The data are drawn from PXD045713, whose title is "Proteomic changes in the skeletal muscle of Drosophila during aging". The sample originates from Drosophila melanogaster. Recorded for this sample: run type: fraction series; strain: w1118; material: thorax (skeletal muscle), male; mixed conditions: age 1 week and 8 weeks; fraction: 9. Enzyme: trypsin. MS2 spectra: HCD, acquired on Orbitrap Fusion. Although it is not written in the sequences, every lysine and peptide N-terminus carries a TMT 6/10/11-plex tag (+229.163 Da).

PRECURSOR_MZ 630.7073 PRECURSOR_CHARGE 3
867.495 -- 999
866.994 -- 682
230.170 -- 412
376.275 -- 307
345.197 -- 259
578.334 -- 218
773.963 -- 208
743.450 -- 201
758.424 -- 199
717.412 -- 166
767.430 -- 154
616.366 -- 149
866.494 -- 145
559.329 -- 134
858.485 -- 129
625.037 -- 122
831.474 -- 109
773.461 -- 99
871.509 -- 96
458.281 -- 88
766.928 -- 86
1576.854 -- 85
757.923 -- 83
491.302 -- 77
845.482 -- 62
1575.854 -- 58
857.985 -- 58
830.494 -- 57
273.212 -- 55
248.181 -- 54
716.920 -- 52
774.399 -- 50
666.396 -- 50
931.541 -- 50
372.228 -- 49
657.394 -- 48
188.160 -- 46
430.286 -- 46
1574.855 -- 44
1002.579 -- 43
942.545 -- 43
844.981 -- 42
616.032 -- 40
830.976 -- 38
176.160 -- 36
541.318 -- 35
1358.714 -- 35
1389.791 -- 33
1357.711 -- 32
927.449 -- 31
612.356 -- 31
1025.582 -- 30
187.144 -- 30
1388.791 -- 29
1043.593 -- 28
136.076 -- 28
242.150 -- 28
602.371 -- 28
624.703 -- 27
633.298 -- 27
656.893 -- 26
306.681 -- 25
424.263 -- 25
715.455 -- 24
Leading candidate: DLTALQATIRSDK
Confidence: 99%
Competing matches: none
PTMs: only the fixed ones
Chemical formula: C76[13C]8H146N20[15N]2O26
Precursor mass error: +0.7 ppm
Protein: ATP synthase subunit O, mitochondrial (ATPsynO, Q24439)
Position in protein: 56-68
Taxon: Drosophila melanogaster
Stretches of unproven order: A4-L5, I9-R10
Assigned peaks:
867.495 -- 999 unknown
866.994 -- 682 unknown
230.170 -- 412 tag ion
376.275 -- 307 y1
345.197 -- 259 b1
578.334 -- 218 y3
773.963 -- 208 unknown
743.450 -- 201 b5
758.424 -- 199 unknown
717.412 -- 166 y4-NH3
767.430 -- 154 unknown
616.366 -- 149 unknown
866.494 -- 145 unknown
559.329 -- 134 b3
858.485 -- 129 unknown
625.037 -- 122 prec-NH3(3+)
831.474 -- 109 unknown
773.461 -- 99 y12(2+)
871.509 -- 96 b6
458.281 -- 88 b2
766.928 -- 86 unknown
1576.854 -- 85 unknown
757.923 -- 83 b12(2+)
491.302 -- 77 y2
845.482 -- 62 unknown
1575.854 -- 58 unknown
857.985 -- 58 unknown
830.494 -- 57 y5-NH3
273.212 -- 55 unknown
248.181 -- 54 unknown
716.920 -- 52 y11(2+)
774.399 -- 50 unknown
666.396 -- 50 y10(2+)
931.541 -- 50 y6-NH3
372.228 -- 49 unknown
657.394 -- 48 y10-H2O(2+)
188.160 -- 46 unknown
430.286 -- 46 a2
1574.855 -- 44 unknown
1002.579 -- 43 y7-NH3
942.545 -- 43 b7
844.981 -- 42 unknown
616.032 -- 40 unknown
830.976 -- 38 unknown
176.160 -- 36 unknown
541.318 -- 35 b3-H2O
1358.714 -- 35 unknown
1389.791 -- 33 unknown
1357.711 -- 32 unknown
927.449 -- 31 unknown
612.356 -- 31 b4-H2O
1025.582 -- 30 b8-H2O
187.144 -- 30 unknown
1388.791 -- 29 unknown
1043.593 -- 28 b8
136.076 -- 28 unknown
242.150 -- 28 unknown
602.371 -- 28 unknown
624.703 -- 27 prec-H2O(3+)
633.298 -- 27 unknown
656.893 -- 26 b10(2+)
306.681 -- 25 unknown
424.263 -- 25 y5(2+)
715.455 -- 24 a5